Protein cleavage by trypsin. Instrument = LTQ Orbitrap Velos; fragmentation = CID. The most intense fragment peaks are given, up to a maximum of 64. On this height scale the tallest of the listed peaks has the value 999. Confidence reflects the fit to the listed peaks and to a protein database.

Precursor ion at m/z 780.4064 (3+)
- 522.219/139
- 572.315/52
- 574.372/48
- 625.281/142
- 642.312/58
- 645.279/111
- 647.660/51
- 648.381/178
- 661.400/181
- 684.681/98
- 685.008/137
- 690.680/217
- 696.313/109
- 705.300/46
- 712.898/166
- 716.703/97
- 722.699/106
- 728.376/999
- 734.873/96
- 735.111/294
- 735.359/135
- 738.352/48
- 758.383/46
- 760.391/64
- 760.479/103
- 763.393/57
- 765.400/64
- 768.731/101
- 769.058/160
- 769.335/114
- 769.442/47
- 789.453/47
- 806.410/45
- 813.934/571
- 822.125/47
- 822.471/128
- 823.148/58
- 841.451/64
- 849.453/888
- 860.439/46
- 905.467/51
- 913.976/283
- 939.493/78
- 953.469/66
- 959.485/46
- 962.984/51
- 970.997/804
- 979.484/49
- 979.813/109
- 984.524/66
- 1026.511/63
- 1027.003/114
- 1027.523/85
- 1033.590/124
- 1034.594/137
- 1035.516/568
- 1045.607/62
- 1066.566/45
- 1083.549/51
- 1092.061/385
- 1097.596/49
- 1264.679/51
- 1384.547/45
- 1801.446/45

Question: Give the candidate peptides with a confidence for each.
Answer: GVLENQ(deam)AAMQ(deam)HLGEVVSTLGKR
Match confidence: 98%

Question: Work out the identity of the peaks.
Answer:
ion	m/z
y_5	574.372
b_6-NH3	625.281
b_6	642.312
y_12++	648.381
y_6	661.400
y_19+++	690.680
b_7-NH3	696.313
y_13++	712.898
y_20+++	728.376
y_7	760.479
y_15++	813.934
y_16++	849.453
y_17-NH3++	905.467
y_17++	913.976
y_18++	970.997
y_19-H2O++	1026.511
y_19-NH3++	1027.003
y_19++	1035.516
y_10	1045.607
y_20-NH3++	1083.549
y_20++	1092.061